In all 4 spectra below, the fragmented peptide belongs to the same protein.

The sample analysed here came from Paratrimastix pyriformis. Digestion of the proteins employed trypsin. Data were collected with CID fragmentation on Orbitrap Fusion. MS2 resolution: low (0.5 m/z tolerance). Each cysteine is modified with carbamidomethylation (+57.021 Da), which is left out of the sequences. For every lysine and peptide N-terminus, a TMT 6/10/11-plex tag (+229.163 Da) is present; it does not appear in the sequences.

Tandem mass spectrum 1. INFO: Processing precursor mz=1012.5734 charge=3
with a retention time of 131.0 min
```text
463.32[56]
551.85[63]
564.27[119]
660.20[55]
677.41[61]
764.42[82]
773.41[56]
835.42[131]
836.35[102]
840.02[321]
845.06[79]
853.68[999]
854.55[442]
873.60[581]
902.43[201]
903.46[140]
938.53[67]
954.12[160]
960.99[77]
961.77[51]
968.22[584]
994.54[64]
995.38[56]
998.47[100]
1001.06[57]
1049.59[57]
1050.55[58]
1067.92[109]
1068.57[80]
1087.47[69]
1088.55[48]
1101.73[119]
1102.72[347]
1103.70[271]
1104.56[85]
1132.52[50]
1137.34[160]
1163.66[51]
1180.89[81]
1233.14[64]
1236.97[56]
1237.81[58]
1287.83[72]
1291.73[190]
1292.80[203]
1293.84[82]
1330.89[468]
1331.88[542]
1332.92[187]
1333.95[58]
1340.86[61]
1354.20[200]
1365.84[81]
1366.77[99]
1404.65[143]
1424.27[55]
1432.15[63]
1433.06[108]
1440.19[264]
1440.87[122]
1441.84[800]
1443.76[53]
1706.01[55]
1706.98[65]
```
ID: TGGGASLEFLEGKPMPGIASLTSK
Estimated confidence: confident, 99%
Labelled peaks: 463.32 = y2, 551.85 = y9^2, 564.27 = y3, 677.41 = y4, 764.42 = y5, 773.41 = b7, 835.42 = y6, 853.68 = b13^2, 902.43 = b8, 903.46 = b8+i, 1049.59 = b9, 1067.92 = y16^2, 1102.72 = y9, 1103.70 = y9+i, 1132.52 = y17^2, 1236.97 = b21^2, 1291.73 = b11, 1330.89 = y11 or b23^2, 1706.01 = b13, 1706.98 = b13+i

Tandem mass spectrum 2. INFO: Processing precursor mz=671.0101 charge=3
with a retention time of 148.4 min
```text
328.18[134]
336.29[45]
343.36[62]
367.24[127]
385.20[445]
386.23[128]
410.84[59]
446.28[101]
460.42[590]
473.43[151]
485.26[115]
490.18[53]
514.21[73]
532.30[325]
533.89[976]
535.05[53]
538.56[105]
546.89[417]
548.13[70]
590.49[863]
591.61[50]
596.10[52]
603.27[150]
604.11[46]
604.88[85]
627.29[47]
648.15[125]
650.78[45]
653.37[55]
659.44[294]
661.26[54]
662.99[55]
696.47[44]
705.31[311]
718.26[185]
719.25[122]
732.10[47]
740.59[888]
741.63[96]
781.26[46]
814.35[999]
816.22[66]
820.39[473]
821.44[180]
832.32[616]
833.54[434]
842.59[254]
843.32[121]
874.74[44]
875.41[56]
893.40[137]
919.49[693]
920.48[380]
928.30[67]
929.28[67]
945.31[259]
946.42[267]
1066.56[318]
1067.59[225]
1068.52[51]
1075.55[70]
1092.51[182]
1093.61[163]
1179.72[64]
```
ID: LAAYGDVFINDAFGTAH
Estimated confidence: confident, 99%
Labelled peaks: 328.18 = y3, 343.36 = b1, 367.24 = y4-18, 385.20 = y4, 460.42 = b7^2, 473.43 = y9^2, 485.26 = b3, 514.21 = y5-18, 532.30 = y5, 533.89 = b8^2, 546.89 = y10^2, 590.49 = b9^2, 603.27 = y6, 604.11 = y6+i, 705.31 = b5 or b11^2, 718.26 = y7, 740.59 = b12^2, 814.35 = b13^2, 820.39 = b6, 821.44 = b6+i, 832.32 = y8, 842.59 = b14^2, 893.40 = b15^2, 919.49 = b7, 920.48 = b7+i, 945.31 = y9, 1066.56 = b8, 1067.59 = b8+i, 1092.51 = y10, 1179.72 = b9

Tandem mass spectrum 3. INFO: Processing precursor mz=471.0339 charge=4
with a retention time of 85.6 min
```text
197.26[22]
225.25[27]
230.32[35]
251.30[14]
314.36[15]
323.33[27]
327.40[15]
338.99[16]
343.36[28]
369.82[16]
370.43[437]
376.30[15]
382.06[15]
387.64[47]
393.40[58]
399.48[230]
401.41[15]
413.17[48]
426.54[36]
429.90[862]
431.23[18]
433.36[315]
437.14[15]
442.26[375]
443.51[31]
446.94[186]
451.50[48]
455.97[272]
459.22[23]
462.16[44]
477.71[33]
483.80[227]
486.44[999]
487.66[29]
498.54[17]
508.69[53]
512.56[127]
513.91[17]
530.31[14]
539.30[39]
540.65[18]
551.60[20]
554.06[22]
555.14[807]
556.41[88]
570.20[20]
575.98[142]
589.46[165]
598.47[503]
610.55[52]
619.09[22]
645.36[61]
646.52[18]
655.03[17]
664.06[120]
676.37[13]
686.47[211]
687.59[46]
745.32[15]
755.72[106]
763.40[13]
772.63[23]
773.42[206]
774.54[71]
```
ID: LVLMSHLGRPDGK
Estimated confidence: confident, 99%
Labelled peaks: 343.36 = b1, 370.43 = y8^3, 399.48 = y9^3, 429.90 = y6^2, 433.36 = y2, 442.26 = b2, 446.94 = b6-18^2, 455.97 = b6^2, 483.80 = b11^3, 486.44 = y7^2, 512.56 = b7^2, 555.14 = y8^2, 589.46 = y9-18^2, 598.47 = y9^2, 619.09 = b9^2, 645.36 = y4, 646.52 = y4+i, 664.06 = y10^2, 686.47 = b4, 687.59 = b4+i, 773.42 = b5, 774.54 = b5+i

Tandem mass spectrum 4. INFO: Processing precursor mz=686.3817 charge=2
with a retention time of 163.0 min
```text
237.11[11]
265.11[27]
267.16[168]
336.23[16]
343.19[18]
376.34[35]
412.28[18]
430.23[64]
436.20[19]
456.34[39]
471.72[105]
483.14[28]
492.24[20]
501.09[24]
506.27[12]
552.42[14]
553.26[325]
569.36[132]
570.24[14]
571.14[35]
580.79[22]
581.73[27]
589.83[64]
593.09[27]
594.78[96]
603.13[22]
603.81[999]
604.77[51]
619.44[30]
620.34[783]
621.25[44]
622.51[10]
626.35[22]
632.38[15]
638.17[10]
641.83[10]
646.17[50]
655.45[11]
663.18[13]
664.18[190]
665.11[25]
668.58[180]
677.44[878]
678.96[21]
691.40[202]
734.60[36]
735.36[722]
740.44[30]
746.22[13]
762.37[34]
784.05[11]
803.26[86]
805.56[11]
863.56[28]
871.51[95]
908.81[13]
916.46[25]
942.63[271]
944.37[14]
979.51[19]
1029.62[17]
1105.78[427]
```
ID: LLIGGGMAYTF
Estimated confidence: confident, 99%
Labelled peaks: 267.16 = y2, 430.23 = y3, 456.34 = b2, 483.14 = y4-18, 569.36 = b3, 570.24 = b3+i, 626.35 = b4, 677.44 = prec-18^2, 740.44 = b6, 803.26 = y8, 871.51 = b7, 916.46 = y9, 942.63 = b8, 1105.78 = b9

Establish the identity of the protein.
Phosphoglycerate kinase (PGK, A0SNX2).

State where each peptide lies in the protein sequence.
LVLMSHLGRPDGK (55-67), LAAYGDVFINDAFGTAH (134-150), LLIGGGMAYTF (217-227), TGGGASLEFLEGKPMPGIASLTSK (376-399).

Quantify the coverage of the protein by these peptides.
Covered: 65 of 401 residues = 16%.